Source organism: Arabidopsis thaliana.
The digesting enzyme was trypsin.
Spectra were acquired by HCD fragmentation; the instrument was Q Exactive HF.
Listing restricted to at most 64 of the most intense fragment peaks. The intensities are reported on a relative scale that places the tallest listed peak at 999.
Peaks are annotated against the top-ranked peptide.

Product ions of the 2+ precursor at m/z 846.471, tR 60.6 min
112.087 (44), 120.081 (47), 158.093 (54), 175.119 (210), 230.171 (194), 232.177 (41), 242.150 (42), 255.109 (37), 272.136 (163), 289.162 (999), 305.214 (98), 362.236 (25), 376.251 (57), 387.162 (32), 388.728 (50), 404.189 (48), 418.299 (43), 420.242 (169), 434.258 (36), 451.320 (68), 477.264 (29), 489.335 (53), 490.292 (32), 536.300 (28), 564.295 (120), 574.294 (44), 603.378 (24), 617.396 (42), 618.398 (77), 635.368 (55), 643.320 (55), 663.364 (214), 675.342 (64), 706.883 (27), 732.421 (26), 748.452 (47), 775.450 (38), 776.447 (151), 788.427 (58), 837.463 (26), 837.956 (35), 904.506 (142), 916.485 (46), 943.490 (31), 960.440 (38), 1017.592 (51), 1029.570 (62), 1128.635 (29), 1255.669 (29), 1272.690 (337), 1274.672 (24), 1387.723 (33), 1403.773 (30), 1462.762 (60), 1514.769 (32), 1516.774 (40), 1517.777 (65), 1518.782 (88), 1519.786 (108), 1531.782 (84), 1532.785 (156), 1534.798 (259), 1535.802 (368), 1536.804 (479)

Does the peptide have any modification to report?
Yes, it carries a TMTpro tag on the N-terminus.

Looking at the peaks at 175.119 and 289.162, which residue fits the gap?
A gap of 114.043 fits asparagine (N), residue mass 114.043.

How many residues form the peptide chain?
13 residues long.

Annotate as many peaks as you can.
175.119 y(1) +R; 289.162 y(2) +N; 404.189 y(3) +D; 574.294 y(5) +AV; 675.342 y(6) +T; 788.427 y(7) +L; 916.485 y(8) +Q; 1029.570 y(9) +L; 1128.635 y(10) +V; 1272.690 y(12) +GS; 420.242 b(1) +(+304.21)-D; 477.264 b(2) +G; 564.295 b(3) +S; 663.364 b(4) +V; 776.447 b(5) +L; 904.506 b(6) +Q; 1017.592 b(7) +L; 1403.773 b(11); 158.093 y(1)-NH3; 272.136 y(2)-NH3; 387.162 y(3)-NH3; 1255.669 y(12)-NH3; 536.300 a(3); 635.368 a(4); 748.452 a(5); 837.463 precursor-H2O²⁺; 837.956 precursor-NH3²⁺; 242.150 internal LQ; 112.087 R-NH3 immonium; 305.214 tag ion

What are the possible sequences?
(+304.21)-DGSVLQLTAVDNR [99%]
Probable second peptide in the scan: (+304.21)-GQLESTEFSFSR, charge 2, m/z 846.44; its peaks: 490.292 b(2); 603.378 b(3); 643.320 y(5); 732.421 b(4); 960.440 y(8)